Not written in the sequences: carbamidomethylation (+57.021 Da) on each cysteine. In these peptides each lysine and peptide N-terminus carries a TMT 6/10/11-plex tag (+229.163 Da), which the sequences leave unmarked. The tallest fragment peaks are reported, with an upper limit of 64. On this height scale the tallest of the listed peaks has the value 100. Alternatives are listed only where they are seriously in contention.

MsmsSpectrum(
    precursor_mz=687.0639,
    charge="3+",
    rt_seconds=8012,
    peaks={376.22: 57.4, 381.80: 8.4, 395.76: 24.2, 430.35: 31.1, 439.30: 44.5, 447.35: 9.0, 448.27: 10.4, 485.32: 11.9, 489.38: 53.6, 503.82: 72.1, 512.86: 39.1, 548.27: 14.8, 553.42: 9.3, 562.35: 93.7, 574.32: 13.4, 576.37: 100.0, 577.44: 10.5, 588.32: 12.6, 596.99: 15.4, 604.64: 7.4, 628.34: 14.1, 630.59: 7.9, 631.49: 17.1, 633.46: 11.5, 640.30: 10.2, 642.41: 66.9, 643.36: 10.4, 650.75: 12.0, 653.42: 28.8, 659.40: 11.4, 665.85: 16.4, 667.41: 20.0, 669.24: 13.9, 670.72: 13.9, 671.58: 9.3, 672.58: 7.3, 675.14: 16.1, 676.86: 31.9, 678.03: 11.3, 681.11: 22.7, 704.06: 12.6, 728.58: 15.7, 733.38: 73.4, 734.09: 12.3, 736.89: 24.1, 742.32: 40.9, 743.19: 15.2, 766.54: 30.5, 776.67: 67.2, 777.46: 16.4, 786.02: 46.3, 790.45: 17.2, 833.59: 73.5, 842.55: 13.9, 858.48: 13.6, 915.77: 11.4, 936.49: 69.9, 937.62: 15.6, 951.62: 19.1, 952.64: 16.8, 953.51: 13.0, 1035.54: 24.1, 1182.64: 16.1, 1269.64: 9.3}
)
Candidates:
  AALPAHSFVCSLSLK 99%
Elemental formula: C88[13C]8H157N21[15N]2O24S; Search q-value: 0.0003; Organism: Homo sapiens; Neutral mass: 2058.170 Da; Stretches of unproven order: A1-L3, P4-A5, S11-L12
Fragment ions: y1 (376.22), b6 2+ (395.76), b7-H2O 2+ (430.35), b7 2+ (439.30), b3 (485.32), y2 (489.38), b8-H2O 2+ (503.82), b8 2+ (512.86), b9-H2O 2+ (553.42), b9 2+ (562.35), y3 (576.37), y3 isotope (577.44), b10-H2O 2+ (633.46), b10 2+ (642.41), b5 (653.42), b11-H2O 2+ (676.86), precursor-H2O 3+ (681.11), y10 2+ (704.06), b12-H2O 2+ (733.38), b12 2+ (742.32), y5 (776.67), b13 2+ (786.02), b6 (790.45), b14-H2O 2+ (833.59), b14 2+ (842.55), y6 (936.49), y6 isotope (937.62), y7 (1035.54), y8 (1182.64), y9 (1269.64)

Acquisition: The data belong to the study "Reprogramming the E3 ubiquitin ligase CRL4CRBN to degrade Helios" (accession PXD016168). Material from Homo sapiens was analysed. Sample conditions: run type: fraction series; strain: Jurkat; material: cells; health: T-cell acute lymphoblastic leukemia cell line; time: 4 hours; tmt channels: vehicle (DMSO) x3, ALV1 1 µM, ALV2 1 µM; fraction: 4. Enzymatic digestion was performed using trypsin. Which instrument and fragmentation? Orbitrap Fusion Lumos and CID. Fragment m/z values are accurate only to about 0.5.